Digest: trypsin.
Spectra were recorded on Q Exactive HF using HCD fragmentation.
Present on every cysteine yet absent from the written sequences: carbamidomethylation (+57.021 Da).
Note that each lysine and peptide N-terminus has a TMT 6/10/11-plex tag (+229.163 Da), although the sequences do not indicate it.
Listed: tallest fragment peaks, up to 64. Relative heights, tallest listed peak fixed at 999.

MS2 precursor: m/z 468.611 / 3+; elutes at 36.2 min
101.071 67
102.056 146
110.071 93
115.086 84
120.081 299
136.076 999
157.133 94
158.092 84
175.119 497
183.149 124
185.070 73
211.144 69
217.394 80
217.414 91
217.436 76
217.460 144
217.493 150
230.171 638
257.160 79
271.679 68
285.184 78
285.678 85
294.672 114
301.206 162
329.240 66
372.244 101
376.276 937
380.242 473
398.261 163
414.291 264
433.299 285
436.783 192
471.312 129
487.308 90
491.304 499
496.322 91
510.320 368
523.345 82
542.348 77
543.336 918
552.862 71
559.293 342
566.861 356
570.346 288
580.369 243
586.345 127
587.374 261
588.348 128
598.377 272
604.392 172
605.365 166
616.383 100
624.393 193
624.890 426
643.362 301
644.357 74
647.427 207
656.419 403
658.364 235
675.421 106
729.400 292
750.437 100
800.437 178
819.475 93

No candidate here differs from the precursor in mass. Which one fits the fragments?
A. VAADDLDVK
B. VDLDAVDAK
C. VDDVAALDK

Option C. Matched b and y ions per candidate: 4 for A, 2 for B and 9 for C.

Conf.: 99%
Annotation: 230.17 [tag ion], 329.24 [b1], 376.28 [y1], 491.30 [y2], 559.29 [b3], 604.39 [y3], 658.36 [b4], 675.42 [y4], 729.40 [b5], 800.44 [b6]